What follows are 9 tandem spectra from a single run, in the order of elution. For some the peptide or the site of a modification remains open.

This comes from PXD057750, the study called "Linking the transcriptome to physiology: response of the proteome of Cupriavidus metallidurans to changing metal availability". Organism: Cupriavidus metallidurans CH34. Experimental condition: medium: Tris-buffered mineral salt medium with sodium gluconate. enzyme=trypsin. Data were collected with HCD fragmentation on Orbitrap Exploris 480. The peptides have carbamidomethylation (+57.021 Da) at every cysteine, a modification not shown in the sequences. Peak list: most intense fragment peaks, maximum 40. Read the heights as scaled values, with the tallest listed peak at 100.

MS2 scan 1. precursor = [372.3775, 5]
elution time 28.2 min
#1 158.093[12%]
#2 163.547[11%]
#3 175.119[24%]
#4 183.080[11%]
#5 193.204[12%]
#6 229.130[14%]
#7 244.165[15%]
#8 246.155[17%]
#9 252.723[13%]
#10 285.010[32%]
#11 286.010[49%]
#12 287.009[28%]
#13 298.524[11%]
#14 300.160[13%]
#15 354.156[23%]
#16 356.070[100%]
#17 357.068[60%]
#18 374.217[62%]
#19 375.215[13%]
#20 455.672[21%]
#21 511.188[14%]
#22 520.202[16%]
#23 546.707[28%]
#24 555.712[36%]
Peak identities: none
Interpretation: none found

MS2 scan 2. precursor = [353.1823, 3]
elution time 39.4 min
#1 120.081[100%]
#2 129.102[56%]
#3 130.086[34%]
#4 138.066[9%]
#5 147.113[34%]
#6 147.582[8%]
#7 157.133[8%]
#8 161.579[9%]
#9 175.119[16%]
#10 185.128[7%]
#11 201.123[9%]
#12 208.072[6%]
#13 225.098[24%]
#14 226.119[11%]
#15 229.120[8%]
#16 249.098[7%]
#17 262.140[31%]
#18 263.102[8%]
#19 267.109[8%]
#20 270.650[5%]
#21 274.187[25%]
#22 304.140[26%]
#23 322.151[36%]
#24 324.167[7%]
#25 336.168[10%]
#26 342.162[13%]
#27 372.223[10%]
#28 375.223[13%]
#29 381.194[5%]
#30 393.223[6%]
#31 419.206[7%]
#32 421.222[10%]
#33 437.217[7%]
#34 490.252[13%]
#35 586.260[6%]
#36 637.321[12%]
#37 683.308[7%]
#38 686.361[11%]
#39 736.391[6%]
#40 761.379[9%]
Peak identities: none
Interpretation: not identified

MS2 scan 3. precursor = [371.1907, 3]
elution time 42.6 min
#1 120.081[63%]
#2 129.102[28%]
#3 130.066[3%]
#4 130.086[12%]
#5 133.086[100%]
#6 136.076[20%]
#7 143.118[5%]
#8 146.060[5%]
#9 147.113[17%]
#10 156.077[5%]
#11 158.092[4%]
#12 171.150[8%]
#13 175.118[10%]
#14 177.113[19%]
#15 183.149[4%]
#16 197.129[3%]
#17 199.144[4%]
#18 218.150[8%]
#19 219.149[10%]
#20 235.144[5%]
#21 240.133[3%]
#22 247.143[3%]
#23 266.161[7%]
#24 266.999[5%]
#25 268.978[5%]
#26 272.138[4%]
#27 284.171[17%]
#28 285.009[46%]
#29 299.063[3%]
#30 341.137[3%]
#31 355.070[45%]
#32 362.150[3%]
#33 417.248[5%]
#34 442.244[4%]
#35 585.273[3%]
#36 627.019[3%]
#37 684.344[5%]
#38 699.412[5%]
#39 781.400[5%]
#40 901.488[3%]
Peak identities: none
Interpretation: unknown

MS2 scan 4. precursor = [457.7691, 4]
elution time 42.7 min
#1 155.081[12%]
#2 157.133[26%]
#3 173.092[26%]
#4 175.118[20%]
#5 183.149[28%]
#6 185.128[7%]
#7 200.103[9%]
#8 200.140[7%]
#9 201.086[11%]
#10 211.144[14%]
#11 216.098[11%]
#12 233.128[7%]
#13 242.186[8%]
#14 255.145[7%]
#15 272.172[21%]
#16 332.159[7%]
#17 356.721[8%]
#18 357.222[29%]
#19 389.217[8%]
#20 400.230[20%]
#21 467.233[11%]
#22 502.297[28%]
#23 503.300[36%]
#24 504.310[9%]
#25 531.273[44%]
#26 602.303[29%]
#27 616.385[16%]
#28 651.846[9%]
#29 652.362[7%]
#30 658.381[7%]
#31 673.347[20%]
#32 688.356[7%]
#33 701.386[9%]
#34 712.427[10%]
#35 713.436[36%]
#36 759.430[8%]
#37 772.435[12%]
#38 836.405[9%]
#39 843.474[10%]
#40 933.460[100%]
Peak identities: none
Interpretation: unknown

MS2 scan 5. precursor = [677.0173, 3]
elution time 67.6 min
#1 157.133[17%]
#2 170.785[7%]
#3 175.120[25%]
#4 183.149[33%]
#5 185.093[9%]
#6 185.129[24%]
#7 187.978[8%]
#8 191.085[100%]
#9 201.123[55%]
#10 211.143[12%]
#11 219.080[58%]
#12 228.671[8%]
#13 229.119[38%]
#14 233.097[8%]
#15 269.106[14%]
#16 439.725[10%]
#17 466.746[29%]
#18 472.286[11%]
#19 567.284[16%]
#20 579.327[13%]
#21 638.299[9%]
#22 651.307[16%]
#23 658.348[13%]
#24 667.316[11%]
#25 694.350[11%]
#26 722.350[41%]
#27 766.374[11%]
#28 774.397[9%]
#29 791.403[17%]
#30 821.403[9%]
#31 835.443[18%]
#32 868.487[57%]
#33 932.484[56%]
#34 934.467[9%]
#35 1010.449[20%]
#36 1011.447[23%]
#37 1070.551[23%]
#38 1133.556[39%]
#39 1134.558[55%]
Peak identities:
579.327 y4+
694.350 y5+ +D
791.403 y6+ +P
439.725 y7++ +S
1133.556 y10+ +PSA
567.284 y10++
185.129 b2+ +LA
766.374 b8-NH3+
157.133 a2+
Interpretation: LAVQGNEALPSASPDEFRK (90%)
Molecular formula: C88H141N25O30
Error: +1.2 ppm
Organism: Cupriavidus metallidurans

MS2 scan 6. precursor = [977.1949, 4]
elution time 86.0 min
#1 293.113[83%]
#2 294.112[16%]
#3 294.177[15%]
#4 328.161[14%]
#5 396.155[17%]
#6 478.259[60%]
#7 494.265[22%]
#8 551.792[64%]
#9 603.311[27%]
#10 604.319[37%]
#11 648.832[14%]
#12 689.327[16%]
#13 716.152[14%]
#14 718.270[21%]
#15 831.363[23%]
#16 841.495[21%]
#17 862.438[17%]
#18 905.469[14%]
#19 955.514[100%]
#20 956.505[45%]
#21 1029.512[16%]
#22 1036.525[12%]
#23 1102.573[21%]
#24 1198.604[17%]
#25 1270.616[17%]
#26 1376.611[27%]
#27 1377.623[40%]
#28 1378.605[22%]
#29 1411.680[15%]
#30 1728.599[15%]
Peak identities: none
Interpretation: no confident match

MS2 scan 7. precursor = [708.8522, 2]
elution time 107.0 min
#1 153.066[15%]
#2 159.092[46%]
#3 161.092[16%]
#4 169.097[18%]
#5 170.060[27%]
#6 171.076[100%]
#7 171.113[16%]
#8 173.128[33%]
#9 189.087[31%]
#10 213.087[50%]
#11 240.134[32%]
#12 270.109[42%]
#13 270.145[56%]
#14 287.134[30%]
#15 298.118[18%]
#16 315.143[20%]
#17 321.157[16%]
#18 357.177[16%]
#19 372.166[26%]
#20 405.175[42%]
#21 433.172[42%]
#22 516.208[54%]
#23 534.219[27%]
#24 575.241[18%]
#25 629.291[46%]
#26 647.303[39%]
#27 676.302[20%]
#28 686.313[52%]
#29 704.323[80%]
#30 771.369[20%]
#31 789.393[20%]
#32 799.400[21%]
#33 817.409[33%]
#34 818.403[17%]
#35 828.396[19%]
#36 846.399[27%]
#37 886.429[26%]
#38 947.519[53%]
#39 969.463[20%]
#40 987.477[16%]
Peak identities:
846.399 y7+
828.396 y7-H2O+
159.092 immonium W
Interpretation: WLDRADRDDVR (50%)

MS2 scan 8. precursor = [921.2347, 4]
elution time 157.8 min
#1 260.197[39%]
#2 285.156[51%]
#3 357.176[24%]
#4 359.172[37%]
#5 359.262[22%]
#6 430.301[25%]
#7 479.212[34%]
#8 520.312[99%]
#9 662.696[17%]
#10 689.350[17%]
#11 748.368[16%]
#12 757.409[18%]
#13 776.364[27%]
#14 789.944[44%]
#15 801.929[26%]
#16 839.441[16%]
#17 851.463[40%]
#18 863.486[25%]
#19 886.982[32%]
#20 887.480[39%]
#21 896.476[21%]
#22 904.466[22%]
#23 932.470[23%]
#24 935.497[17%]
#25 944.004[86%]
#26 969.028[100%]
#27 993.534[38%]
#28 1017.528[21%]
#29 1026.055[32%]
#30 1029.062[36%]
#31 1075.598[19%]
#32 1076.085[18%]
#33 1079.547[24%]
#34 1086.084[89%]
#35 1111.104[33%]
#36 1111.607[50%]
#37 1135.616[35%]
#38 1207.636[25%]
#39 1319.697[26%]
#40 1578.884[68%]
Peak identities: none
Interpretation: unknown

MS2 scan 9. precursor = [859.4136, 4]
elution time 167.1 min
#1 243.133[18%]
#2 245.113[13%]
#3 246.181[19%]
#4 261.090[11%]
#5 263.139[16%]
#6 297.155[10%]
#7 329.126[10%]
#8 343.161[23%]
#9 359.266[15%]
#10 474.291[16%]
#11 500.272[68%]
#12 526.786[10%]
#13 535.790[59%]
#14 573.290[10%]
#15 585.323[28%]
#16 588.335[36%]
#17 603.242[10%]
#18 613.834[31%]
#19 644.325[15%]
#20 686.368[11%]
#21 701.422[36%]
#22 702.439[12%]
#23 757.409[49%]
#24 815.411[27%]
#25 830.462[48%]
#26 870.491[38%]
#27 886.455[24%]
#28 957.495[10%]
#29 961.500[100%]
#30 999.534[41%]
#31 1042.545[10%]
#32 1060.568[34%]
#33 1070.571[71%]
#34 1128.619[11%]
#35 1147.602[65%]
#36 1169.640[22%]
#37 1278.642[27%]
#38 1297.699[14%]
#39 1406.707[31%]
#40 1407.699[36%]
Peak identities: none
Interpretation: no reliable match